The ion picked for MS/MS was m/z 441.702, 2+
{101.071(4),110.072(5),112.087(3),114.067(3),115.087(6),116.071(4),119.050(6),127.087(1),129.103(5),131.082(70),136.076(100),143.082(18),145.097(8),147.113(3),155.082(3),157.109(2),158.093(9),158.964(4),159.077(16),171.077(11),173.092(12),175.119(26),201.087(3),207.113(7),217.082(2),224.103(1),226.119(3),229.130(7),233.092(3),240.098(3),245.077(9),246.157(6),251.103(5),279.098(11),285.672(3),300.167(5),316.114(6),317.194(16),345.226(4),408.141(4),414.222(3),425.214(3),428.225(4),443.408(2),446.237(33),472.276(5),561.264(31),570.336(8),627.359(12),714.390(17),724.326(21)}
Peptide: SAYDEAAR (confidence 99%)
Modifications: none
Calculated monoisotopic mass: 881.3879 Da
Share of listed intensity explained: 76%
Precursor neutral mass: 881.389 Da
Stretches of unproven order: S1-A2
Fragment ions:
* 112.087 = immonium R-NH3
* 115.087 = int AA-CO
* 131.082 = a2
* 136.076 = immonium Y
* 143.082 = int AA
* 157.109 = y1-H2O
* 158.093 = y1-NH3
* 159.077 = b2
* 173.092 = int EA-CO
* 175.119 = y1
* 201.087 = int EA
* 217.082 = int DE-CO
* 229.130 = y2-NH3
* 245.077 = int DE
* 246.157 = y2
* 251.103 = int YD-CO
* 279.098 = int YD
* 300.167 = y3-NH3
* 316.114 = int DEA
* 317.194 = y3
* 408.141 = int YDE
* 428.225 = y4-H2O
* 446.237 = y4
* 561.264 = y5
* 724.326 = y6

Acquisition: The protein sample was treated with trypsin for digestion. Acquisition instrument: Q Exactive.